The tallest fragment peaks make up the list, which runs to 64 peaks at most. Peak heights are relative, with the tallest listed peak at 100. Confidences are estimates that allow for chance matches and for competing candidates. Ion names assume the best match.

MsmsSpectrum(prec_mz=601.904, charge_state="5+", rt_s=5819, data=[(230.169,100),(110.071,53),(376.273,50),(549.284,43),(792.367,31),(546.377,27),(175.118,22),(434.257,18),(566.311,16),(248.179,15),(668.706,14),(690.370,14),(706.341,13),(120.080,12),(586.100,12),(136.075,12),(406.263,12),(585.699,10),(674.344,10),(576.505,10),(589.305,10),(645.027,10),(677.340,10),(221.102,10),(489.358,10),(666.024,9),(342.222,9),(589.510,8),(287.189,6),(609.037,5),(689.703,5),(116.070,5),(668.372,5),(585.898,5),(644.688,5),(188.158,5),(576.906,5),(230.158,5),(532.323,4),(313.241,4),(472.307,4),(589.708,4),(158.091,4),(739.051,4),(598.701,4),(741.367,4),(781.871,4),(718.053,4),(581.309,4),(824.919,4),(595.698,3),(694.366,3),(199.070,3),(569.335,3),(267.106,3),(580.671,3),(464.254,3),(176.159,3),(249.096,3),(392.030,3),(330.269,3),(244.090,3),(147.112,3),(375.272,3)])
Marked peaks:
376.273 y1+ +K[TMT6plex]
489.358 y2+ +I
546.377 y3+ +G
342.222 y4++ +H
706.341 y10++
666.024 y13+++ +NK[TMT6plex]I
689.703 y14+++ +A
287.189 b1+ +[TMT6plex]-G
434.257 b2+ +F
549.284 b3+ +D
677.340 b4+ +Q
792.367 b5+ +D
741.367 b9++
674.344 y10-CH4SO++
406.263 a2+
244.090 internal DQ
249.096 internal EH-H2O
267.106 internal EH
472.307 internal NK[TMT6plex]
110.071 imm(H)
120.080 imm(F)
230.169 intact tag
Best candidate: [TMT6plex]-GFDQDM[Oxidation]ANK[TMT6plex]IGEHM[Oxidation]EEHGIK[TMT6plex], probability 99%
Matched intensity: 61%

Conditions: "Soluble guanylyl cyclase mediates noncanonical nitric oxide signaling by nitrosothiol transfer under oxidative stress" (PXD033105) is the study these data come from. The study covers Mus musculus and Rattus norvegicus. Protease for the digest: trypsin. MS used: Q Exactive HF.